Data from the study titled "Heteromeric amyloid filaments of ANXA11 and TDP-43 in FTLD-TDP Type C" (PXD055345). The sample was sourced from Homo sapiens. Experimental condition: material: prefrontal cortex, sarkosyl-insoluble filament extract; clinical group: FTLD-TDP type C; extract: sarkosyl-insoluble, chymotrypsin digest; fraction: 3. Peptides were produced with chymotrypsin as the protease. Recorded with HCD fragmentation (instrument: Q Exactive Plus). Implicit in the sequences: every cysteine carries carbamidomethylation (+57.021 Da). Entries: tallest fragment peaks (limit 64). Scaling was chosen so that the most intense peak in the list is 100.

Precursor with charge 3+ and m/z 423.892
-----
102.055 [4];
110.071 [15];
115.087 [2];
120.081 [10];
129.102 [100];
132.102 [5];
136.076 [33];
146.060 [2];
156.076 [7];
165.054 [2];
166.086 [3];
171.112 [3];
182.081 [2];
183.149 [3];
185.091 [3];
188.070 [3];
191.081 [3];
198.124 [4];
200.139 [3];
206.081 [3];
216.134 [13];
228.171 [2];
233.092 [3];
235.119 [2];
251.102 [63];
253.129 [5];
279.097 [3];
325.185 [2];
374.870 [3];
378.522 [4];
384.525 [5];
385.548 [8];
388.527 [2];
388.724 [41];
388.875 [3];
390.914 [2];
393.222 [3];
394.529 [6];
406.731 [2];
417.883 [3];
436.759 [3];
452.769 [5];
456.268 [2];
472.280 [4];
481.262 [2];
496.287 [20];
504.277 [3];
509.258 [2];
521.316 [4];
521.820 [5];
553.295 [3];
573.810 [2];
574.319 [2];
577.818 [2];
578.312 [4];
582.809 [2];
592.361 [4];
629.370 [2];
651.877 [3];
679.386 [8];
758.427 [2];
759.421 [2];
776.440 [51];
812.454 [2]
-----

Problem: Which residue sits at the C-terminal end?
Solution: F = phenylalanine.

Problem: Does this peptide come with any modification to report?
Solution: No, none to report.

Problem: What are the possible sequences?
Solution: DYSKPSAKRAF 0.99

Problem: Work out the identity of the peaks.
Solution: 251.102 = a2, 776.440 = y7, 388.724 = y7++, 136.076 = immonium Y, 496.287 = y9++, 216.134 = internal SK, 120.081 = immonium F, 679.386 = y6, 385.548 = y10+++, 452.769 = y8++, 592.361 = y5, 198.124 = internal SK-H2O, 521.316 = y4, 417.883 = parent-H2O+++, 166.086 = y1, 279.097 = b2, 200.139 = internal AK, 185.091 = internal PS, 393.222 = y3, 758.427 = y7-H2O, 577.818 = y10++